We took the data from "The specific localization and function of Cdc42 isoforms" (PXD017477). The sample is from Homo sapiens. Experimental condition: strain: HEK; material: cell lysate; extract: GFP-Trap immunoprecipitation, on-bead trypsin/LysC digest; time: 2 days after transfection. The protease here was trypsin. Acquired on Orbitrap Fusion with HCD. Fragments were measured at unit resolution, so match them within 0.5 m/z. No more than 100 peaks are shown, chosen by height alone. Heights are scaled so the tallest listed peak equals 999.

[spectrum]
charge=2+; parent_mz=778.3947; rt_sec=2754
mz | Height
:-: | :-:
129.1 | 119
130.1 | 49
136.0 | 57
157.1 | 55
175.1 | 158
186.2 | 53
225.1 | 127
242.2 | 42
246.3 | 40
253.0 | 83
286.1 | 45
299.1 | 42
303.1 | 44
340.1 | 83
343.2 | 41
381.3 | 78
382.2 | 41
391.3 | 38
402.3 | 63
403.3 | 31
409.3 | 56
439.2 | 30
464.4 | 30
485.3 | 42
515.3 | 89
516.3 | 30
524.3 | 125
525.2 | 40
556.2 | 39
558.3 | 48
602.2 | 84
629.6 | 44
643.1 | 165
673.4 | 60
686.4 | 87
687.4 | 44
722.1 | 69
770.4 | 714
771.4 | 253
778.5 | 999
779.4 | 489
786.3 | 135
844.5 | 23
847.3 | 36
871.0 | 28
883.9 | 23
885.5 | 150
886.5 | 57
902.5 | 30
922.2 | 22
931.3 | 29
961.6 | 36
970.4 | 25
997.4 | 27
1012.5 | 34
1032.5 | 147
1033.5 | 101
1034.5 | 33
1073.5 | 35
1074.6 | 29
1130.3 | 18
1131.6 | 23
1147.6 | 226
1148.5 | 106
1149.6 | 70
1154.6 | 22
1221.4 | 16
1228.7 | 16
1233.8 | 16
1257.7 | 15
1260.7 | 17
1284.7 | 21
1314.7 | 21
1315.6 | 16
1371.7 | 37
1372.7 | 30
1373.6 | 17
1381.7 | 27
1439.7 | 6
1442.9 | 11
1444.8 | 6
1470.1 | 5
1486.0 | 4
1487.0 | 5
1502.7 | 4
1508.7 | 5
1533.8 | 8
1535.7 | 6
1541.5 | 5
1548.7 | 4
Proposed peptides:
1. IASHDFDPTGLVQR	99%
Elemental formula: C68H106N20O22; Backbone bonds with an ion: 12 of 13; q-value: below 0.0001; Species: Homo sapiens; Observed mass: 1554.775 Da
Ion assignments:
mz,ion
175.1,y1
286.1,y2-NH3
303.1,y2
381.3,a4
402.3,y3
409.3,b4
515.3,y4
516.3,y4 isotope
524.3,b5
525.2,b5 isotope
643.1,y11++
673.4,y6
686.4,y12++
722.1,y13++
770.4,y7
771.4,y7 isotope
786.3,b7
885.5,y8
886.5,y8 isotope
1032.5,y9
1033.5,y9 isotope
1147.6,y10
1148.5,y10 isotope
1154.6,b11
1284.7,y11
1371.7,y12
1372.7,y12 isotope
1381.7,b13